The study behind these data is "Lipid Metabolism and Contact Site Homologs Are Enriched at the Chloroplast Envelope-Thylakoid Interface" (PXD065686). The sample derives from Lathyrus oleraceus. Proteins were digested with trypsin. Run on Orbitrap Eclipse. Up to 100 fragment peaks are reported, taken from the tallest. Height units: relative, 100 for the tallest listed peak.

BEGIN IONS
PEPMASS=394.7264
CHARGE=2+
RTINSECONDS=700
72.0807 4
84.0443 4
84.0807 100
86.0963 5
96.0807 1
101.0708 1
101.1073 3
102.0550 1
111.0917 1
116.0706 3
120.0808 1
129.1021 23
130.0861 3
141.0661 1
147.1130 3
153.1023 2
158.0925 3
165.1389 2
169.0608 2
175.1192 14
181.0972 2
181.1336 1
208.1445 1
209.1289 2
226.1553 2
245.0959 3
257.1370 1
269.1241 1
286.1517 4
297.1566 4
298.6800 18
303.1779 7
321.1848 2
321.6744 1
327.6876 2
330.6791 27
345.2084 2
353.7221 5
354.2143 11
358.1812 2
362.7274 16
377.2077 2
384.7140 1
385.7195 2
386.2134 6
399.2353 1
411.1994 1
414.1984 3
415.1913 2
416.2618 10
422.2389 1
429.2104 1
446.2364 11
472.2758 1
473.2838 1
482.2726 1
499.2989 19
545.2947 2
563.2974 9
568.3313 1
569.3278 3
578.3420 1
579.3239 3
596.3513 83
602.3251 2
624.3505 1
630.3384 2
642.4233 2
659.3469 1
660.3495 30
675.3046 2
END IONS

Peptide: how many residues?
7 residues.

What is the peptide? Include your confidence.
KPM(ox)AGIR
Probability: 98%

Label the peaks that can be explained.
imm(K-NH3) = 84.0807, imm(L/I) = 86.0963, a1 = 101.1073, y1-NH3 = 158.0925, y1 = 175.1192, b2-H2O = 208.1445, b2-NH3 = 209.1289, b2 = 226.1553, y6-CH4SO^2+ = 298.6800, y6^2+ = 330.6791, precursor-CH4SO^2+ = 362.7274, precursor-H2O^2+ = 385.7195, precursor-NH3^2+ = 386.2134, y4-NH3 = 399.2353, y4 = 416.2618, y5-CH4SO = 499.2989, y5 = 563.2974, y6-CH4SO = 596.3513, y6 = 660.3495

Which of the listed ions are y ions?
y1, y4, y5 and y6.

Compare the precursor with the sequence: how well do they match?
The error is +1.0 ppm relative to the theoretical m/z of 394.7260.

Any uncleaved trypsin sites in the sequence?
Zero missed sites.

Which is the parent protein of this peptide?
Uncharacterized protein (KIW84_041842, A0A9D5ARR9, Pisum sativum), residues 93 to 99.